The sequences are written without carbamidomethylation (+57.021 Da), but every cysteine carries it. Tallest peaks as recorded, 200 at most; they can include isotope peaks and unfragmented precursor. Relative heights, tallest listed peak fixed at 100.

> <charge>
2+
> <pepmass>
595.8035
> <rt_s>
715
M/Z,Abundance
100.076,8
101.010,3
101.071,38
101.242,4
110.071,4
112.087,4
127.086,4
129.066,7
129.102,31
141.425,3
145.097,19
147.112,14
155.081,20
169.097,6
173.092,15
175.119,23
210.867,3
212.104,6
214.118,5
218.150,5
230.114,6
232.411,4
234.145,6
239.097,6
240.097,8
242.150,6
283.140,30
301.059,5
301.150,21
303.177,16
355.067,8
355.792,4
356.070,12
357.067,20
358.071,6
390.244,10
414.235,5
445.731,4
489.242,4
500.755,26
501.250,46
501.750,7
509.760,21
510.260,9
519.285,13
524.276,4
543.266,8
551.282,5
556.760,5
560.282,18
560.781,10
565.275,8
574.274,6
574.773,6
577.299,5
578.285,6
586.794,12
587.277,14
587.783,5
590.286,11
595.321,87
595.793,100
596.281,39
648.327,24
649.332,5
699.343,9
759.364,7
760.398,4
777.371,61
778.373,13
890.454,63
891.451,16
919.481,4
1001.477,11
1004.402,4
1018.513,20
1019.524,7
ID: ATQLEEESKR (very high)
Chemical formula: C48H83N15O20
Precursor error: -1.2 ppm
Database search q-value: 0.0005
Explained peaks:
ion	m/z
immonium Q	101.071
immonium R-NH3	112.087
a2+	145.097
b2-H2O+	155.081
b2+	173.092
y1+	175.119
internal TQ-H2O	212.104
internal TQ	230.114
internal QL	242.150
b3-H2O+	283.140
b3+	301.150
y3+	390.244
b4+	414.235
y7++	445.731
y8-H2O++	500.755
y8-NH3++	501.250
y8-NH3++ M+1	501.750
y8++	509.760
y8++ M+1	510.260
y4+	519.285
y9-H2O++	551.282
y9++	560.282
y9++ M+1	560.781
prec-H2O++	586.794
y5+	648.327
y5+ M+1	649.332
y6-H2O+	759.364
y6+	777.371
y6+ M+1	778.373
y7+	890.454
y7+ M+1	891.451
y8+	1018.513
y8+ M+1	1019.524

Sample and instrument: Organism: Marchantia polymorpha. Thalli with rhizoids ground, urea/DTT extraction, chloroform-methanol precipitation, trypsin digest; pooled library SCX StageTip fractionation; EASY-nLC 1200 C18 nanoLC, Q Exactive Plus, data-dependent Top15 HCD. Sample conditions: run type: fraction series; material: thallus with rhizoids; pooled conditions: Tak-1, Tak-2, Mpfer-1, Mpmri-1; extract: strong cation exchange fractionation; fraction: SCX fraction 5. Protein digestion was performed with trypsin. Mass spectrometer Q Exactive Plus, fragmentation HCD.